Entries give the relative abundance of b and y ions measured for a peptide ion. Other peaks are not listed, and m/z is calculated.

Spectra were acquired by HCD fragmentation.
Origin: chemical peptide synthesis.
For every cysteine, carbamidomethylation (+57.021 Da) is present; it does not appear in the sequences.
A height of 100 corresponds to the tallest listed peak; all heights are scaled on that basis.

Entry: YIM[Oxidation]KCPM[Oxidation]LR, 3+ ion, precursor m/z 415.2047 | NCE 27
175.12	7	y1
266.65	5	y4^2
277.15	9	b2
288.20	4	y2
346.66	2	y5^2
410.71	21	y6^2
424.19	2	b3
435.24	2	y3
484.23	100	y7^2
532.29	49	y4
540.77	36	y8^2
692.32	39	y5
820.42	15	y6

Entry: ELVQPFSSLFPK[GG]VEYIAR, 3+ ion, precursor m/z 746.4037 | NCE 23
243.13	16	b2
342.20	6	b3
470.26	8	b4
522.30	2	y4
545.31	37	y8^2
618.84	10	y9^2
651.35	4	y5
718.90	2	y11^2
750.41	3	y6
762.41	4	y12^2
835.95	2	y13^2
884.48	100	y14^2
888.45	1	b8
939.99	12	b15^2
948.50	17	y15^2
998.04	14	y16^2
1001.53	2	b9
1089.61	10	y8
1148.60	5	b10
1236.67	3	y9

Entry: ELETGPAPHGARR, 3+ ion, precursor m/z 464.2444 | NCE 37
175.12	54	y1
243.13	12	b2
298.67	7	y5^2
347.20	100	y6^2
382.72	23	y7^2
431.24	60	y8^2
459.28	9	y4
459.75	92	y9^2
510.28	81	y10^2
574.80	47	y11^2
596.34	6	y5
631.34	2	y12^2
693.39	19	y6
764.43	3	y7

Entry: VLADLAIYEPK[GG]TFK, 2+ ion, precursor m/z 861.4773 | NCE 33
147.11	2	y1
213.16	30	b2
284.20	11	b3
294.18	2	y2
395.23	8	y3
399.22	27	b4
512.31	10	b5
570.31	5	y8^2
583.34	14	b6
637.37	5	y4
696.43	3	b7
734.42	100	y5
863.46	20	y6
1026.53	58	y7
1139.61	35	y8
1210.65	33	y9
1323.73	7	y10
1438.76	6	y11
1509.79	7	y12

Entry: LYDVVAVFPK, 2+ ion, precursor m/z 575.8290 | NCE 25
147.11	1	y1
244.17	13	y2
277.15	32	b2
391.23	16	y3
392.18	31	b3
490.30	6	y4
491.25	11	b4
519.29	3	y9^2
561.34	23	y5
590.32	4	b5
660.41	39	y6
759.48	18	y7
874.50	100	y8
907.49	1	b8
1037.57	16	y9

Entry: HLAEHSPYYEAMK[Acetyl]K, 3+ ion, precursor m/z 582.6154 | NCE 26
147.11	13	y1
251.15	19	b2
294.65	44	b5^2
317.22	10	y2
338.16	56	b6^2
386.69	3	b7^2
448.26	5	y3
451.23	11	b4
468.22	15	b8^2
519.30	18	y4
536.26	100	y8^2
549.75	11	b9^2
579.78	17	y9^2
588.29	23	b5
614.28	14	b10^2
648.34	28	y5
649.79	14	b11^2
675.32	36	b6
748.35	23	y12^2
804.89	18	y13^2
811.40	44	y6
974.47	19	y7
1071.52	49	y8
1158.55	6	y9

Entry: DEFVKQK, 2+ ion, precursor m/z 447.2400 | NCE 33
147.11	40	y1
245.08	100	b2
275.17	46	y2
325.21	28	y5^2
389.73	5	y6^2
392.15	27	b3
403.27	67	y3
491.21	3	b4
502.33	57	y4
649.40	82	y5
747.37	5	b6
778.45	5	y6

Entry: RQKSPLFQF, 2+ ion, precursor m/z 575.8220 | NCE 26
166.09	7	y1
285.17	3	b2
294.14	34	y2
299.18	1	b5^2
355.72	3	b6^2
413.26	10	b3
429.25	20	b7^2
441.21	13	y3
493.28	100	b8^2
500.29	17	b4
554.30	1	y4
651.35	12	y5
710.43	41	b6
738.38	5	y6
857.50	72	b7
866.48	2	y7
985.56	4	b8
994.54	2	y8

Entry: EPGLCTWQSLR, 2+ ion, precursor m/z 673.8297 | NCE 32
175.12	20	y1
227.10	1	b2
284.12	3	b3
288.20	9	y2
375.24	40	y3
475.73	6	y7^2
503.29	37	y4
532.27	1	y8^2
609.31	20	y10^2
689.37	55	y5
790.42	83	y6
950.45	100	y7
1063.54	5	y8
1120.56	24	y9

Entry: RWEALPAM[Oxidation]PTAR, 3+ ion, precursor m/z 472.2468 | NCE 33
175.12	11	y1
222.63	8	y4^2
246.16	3	y2
296.15	3	y5^2
328.68	2	b5^2
347.20	6	y3
377.21	6	b6^2
380.19	21	y7^2
444.26	100	y4
472.23	20	b3
543.27	53	b4
591.29	15	y5
656.35	77	b5
662.33	11	y6
759.38	14	y7
824.44	26	b7

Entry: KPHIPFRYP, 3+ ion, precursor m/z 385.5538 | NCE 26
116.07	14	y1
182.11	2	b3^2
226.15	11	b2
238.65	4	b4^2
340.18	77	y5^2
363.21	53	b3
435.24	5	y3
465.25	7	y7^2
476.30	8	b4
513.78	11	y8^2
582.30	24	y4
679.36	100	y5
792.44	4	y6

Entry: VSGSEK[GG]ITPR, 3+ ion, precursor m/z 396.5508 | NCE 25
175.12	11	y1
187.11	25	b2
243.66	1	y4^2
272.17	68	y2
351.67	4	b6^2
364.72	12	y5^2
373.22	92	y3
429.25	11	y6^2
458.74	3	b8^2
460.20	2	b5
472.76	27	y7^2
486.30	75	y4
501.27	28	y8^2
507.27	5	b9^2
544.79	100	y9^2
702.34	10	b6
728.44	20	y5
857.48	9	y6
944.52	6	y7

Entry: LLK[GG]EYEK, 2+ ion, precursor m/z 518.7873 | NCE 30
147.11	13	y1
227.18	16	b2
276.16	5	y2
405.70	7	y5^2
439.22	11	y3
462.25	22	y6^2
469.31	9	b3
568.26	18	y4
598.36	2	b4
761.42	3	b5
810.40	100	y5
890.46	4	b6
923.48	37	y6